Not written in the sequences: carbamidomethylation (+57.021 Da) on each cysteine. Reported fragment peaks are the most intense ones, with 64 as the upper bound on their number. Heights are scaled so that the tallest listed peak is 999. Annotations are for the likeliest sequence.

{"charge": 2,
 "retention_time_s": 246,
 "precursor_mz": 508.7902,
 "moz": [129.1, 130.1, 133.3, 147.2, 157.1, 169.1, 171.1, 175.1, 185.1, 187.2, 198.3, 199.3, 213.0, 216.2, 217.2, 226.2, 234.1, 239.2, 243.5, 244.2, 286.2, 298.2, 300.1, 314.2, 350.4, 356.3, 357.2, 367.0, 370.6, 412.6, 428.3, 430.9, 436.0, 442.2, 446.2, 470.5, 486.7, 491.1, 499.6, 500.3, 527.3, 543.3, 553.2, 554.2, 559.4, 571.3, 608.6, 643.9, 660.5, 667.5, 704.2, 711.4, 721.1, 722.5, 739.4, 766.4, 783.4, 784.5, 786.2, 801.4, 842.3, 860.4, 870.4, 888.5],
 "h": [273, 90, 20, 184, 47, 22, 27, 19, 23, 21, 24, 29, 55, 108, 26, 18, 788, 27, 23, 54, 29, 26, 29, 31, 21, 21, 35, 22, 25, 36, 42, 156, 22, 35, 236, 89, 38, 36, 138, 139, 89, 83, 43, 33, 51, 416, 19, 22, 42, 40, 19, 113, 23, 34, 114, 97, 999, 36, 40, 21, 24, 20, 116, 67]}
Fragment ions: y1 (147.2), y2 (234.1), y4 (446.2), y6 (660.5), y8 (860.4), y8++ (430.9), b3 (357.2), b5 (571.3), b7 (783.4), b8 (870.4), y2-H2O (216.2), b2-NH3 (239.2), b7-NH3 (766.4), a1 or y1-H2O (129.1), precursor-H2O++ (499.6), b7 M+1 (784.5)
Candidate sequences:
1) RVTLTPDSK: confident, 99%
Calculated monoisotopic mass: 1015.5662 Da
Precursor mass error: -0.4 ppm
Cleavages seen: 5 of 8
Stretches of unproven order: V2-T3, L4-T5, P6-D7

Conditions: The proteins were cleaved with trypsin. Instrument = Orbitrap Fusion Lumos. MS2 resolution: low (0.5 m/z tolerance).